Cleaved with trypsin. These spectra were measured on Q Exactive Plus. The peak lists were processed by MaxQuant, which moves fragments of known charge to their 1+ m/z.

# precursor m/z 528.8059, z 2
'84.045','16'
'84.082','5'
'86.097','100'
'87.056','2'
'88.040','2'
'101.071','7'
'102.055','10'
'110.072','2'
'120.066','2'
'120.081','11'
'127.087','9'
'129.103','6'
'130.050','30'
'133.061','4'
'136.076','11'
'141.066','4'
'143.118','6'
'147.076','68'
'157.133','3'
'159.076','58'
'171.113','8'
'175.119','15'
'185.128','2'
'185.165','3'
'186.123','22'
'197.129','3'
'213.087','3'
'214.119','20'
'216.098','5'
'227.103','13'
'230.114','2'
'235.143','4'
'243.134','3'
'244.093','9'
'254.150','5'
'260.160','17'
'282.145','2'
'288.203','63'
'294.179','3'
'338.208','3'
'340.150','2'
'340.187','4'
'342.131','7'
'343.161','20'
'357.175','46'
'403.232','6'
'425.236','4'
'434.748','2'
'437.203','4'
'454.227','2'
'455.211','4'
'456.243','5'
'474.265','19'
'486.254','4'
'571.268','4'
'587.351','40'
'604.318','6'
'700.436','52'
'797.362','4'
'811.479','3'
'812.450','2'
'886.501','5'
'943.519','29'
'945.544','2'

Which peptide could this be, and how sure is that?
{"LGE[+57.0215]LLADIR": "85%", "other": "15%"}

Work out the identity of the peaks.
  175.119 y1
  288.203 y2
  403.232 y3
  474.265 y4
  587.351 y5
  294.179 y5++
  700.436 y6
  886.501 y7
  943.519 y8
  171.113 b2
  357.175 b3
  434.748 y7-H2O++
  143.118 a2
  157.133 int LA-CO
  185.128 int LA
  216.098 int GE[+57.0215]-CO
  244.093 int GE[+57.0215]
  86.097 imm. L/I
  88.040 imm. D

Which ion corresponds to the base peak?
At m/z 86.097: imm. L/I, corresponding to the immonium ion of leucine or isoleucine.

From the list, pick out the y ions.
y1, y2, y3, y4, y5, y6, y7 and y8.